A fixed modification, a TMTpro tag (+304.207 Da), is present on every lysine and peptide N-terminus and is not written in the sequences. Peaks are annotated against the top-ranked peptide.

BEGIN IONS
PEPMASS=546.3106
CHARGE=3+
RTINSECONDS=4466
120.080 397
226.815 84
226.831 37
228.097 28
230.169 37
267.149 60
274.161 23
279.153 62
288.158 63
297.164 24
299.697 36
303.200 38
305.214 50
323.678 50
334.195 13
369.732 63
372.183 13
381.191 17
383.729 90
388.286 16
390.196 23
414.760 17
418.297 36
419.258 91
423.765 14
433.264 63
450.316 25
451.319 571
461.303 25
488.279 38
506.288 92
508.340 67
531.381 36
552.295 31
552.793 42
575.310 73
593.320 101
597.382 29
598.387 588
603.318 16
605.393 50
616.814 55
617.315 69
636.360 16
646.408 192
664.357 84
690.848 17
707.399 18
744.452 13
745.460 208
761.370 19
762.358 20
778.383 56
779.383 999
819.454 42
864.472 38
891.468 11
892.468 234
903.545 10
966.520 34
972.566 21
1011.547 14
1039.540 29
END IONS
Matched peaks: y1 +K (451.319), y2 +F (598.387), y2^2+ (299.697), y3 +F (745.460), b1 +N (419.258), b2 +S (506.288), b3 +S (593.320), b4 +A (664.357), b5 +D (779.383), b6 +L (892.468), b7 +F (1039.540), b2-H2O (488.279), b3-H2O (575.310), b5-H2O (761.370), b5-NH3 (762.358), a4 (636.360), a6 (864.472), a7 (1011.547), F immonium (120.080), intact tag (305.214)
Shortlist: {"NSSADLFFK": 0.99}
Mods: only the fixed ones
Calculated monoisotopic mass: 1635.9118 Da
Share of listed intensity explained: 68%
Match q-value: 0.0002
Source protein: Uncharacterized protein (Bd3702, Q6MH56)
Protein positions: 305-313
Taxon: Bdellovibrio bacteriovorus
Residues whose order the peaks leave open: none

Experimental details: Sampled organism(s): Bdellovibrio bacteriovorus HD100. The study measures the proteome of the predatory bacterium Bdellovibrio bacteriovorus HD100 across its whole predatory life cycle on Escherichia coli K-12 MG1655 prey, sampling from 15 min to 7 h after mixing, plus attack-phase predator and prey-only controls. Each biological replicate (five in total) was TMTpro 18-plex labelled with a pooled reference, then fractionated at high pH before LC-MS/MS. Recorded for this sample: strain: HD100 and K-12 MG1655; material: cell pellet; genotype: wild type; medium: Ca/HEPES buffer. Proteins were cut into peptides with trypsin. For these measurements the instrument was Orbitrap Fusion Lumos.